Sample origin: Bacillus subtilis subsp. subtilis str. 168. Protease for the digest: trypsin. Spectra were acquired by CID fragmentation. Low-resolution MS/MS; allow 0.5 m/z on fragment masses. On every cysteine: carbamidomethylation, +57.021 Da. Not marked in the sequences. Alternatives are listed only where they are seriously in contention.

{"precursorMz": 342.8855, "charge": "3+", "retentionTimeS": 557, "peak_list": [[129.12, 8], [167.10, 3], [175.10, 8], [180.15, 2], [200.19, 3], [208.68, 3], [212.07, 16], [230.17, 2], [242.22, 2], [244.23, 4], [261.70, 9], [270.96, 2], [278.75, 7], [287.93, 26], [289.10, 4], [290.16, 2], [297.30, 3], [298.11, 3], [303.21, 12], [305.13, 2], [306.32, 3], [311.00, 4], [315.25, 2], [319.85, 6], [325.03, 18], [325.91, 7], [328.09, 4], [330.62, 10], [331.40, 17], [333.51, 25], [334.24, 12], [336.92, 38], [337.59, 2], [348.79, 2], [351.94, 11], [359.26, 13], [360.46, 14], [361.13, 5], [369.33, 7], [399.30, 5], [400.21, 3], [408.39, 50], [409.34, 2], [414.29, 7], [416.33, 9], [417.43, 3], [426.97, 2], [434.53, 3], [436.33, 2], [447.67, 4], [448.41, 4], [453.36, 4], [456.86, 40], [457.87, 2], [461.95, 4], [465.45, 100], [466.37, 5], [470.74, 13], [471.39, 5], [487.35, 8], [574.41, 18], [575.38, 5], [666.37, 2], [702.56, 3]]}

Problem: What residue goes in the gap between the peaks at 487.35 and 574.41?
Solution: The two peaks differ by 87.06; this matches serine (S), residue mass 87.03.

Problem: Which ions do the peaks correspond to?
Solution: 175.10 y1; 303.21 y2; 416.33 y3; 487.35 y4; 244.23 y4++; 574.41 y5; 287.93 y5++; 351.94 y6++; 408.39 y7++; 465.45 y8++; 212.07 b2; 453.36 b4; 261.70 b5-H2O++; 336.92 precursor-H2O+++; 417.43 y3 M+1; 575.38 y5 M+1

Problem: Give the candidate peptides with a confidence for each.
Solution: PNIKSAIKR, secure

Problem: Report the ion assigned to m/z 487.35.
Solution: It is y4 at m/z 487.35: the last 4 residues (AIKR), charge 1+.

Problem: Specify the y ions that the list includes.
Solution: y1, y2, y3, y4, y5, y6, y7 and y8.

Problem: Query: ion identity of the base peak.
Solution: Peak at m/z 465.45, assigned y8++: the last 8 residues (NIKSAIKR), charge 2+.